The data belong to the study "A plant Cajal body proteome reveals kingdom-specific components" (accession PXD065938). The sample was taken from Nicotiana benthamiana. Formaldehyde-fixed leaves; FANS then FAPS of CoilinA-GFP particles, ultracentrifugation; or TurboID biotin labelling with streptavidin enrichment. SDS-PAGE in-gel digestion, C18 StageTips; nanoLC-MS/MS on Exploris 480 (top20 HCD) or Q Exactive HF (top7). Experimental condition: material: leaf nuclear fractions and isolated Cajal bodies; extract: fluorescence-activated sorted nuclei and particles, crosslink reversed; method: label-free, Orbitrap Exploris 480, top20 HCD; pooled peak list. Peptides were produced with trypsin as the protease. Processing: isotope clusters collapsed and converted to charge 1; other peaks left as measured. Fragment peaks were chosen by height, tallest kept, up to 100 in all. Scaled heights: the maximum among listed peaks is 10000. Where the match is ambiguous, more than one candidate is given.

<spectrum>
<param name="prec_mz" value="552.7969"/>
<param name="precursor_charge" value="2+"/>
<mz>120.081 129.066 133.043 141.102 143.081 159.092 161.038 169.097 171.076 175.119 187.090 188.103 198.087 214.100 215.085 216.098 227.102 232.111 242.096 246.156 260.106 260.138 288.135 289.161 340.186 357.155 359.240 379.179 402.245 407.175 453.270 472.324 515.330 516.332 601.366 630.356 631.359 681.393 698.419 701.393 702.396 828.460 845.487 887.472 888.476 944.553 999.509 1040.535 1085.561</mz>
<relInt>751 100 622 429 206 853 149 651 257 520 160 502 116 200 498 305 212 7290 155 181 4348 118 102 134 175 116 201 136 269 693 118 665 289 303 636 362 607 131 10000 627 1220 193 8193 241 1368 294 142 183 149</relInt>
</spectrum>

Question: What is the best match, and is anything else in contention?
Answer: C[+57.0215]VFPELLAR, 99%

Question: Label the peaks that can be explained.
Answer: y6 698.419; y7 845.487; a2 232.111; b2 260.106; F immonium 120.081; b3 407.175; y4 472.324; y5 601.366; a1 133.043; y1 175.119; y8 944.553; int. PE 227.102; y3 359.240; y7-NH3 828.460; y2 246.156; int. PEL 340.186; b2-H2O 242.096; a3 379.179; y6-NH3 681.393; int. PELL 453.270

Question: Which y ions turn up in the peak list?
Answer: y1, y2, y3, y4, y5, y6, y7 and y8.